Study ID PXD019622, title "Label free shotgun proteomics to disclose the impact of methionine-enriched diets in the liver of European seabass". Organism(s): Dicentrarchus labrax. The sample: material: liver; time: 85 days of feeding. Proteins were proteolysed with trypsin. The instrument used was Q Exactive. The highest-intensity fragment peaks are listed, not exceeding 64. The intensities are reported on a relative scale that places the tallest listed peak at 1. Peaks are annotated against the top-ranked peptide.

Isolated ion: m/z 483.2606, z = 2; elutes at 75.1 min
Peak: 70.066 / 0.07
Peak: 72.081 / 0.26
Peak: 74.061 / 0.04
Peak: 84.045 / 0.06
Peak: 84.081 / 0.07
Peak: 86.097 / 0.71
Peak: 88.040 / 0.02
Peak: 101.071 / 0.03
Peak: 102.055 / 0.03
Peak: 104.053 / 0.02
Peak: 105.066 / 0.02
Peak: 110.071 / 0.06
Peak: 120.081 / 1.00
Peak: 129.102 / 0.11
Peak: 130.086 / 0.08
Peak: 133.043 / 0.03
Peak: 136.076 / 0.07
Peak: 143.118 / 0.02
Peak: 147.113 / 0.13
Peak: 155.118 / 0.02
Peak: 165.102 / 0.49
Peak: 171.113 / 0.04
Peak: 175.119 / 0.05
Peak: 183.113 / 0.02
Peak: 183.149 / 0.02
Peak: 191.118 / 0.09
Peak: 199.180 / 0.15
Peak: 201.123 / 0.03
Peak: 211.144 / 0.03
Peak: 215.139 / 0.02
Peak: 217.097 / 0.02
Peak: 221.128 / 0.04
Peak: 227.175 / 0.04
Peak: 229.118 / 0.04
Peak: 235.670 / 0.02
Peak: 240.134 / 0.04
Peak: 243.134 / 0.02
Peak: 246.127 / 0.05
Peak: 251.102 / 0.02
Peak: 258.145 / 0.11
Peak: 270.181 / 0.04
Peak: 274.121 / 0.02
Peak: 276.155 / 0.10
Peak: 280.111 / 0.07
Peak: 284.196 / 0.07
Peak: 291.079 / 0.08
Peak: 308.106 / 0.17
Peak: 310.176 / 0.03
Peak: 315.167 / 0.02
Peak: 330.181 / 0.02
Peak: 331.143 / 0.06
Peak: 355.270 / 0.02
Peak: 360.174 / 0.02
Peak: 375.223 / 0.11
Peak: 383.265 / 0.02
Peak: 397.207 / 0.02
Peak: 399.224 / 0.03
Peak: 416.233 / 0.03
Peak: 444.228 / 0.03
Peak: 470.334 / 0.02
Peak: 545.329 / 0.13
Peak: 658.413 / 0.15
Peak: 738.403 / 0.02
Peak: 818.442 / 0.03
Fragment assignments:
147.113	y1 +K
276.155	y2 +E
375.223	y3 +V
545.329	y5 +GI
658.413	y6 +L
818.442	y7 +C[Carbamidomethyl]
308.106	b2 +FC[Carbamidomethyl]
129.102	y1-H2O
130.086	y1-NH3
258.145	y2-H2O
280.111	a2
143.118	internal LG-CO
171.113	internal LG
201.123	internal VE-CO
229.118	internal VE
246.127	internal C[Carbamidomethyl]L-CO
270.181	internal GIV
274.121	internal C[Carbamidomethyl]L
284.196	internal LGI
331.143	internal C[Carbamidomethyl]LG
383.265	internal LGIV
399.224	internal GIVE
444.228	internal C[Carbamidomethyl]LGI
72.081	V immonium
84.045	E-H2O immonium
84.081	K-NH3 immonium
86.097	L/I immonium
102.055	E immonium
120.081	F immonium
133.043	C(cam) immonium
Shortlist:
#1 FC[Carbamidomethyl]LGIVEK | 0.99
Backbone bonds with an ion: 6 of 7 | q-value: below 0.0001 | Taxon: Dicentrarchus labrax | Stretches of unproven order: G4-I5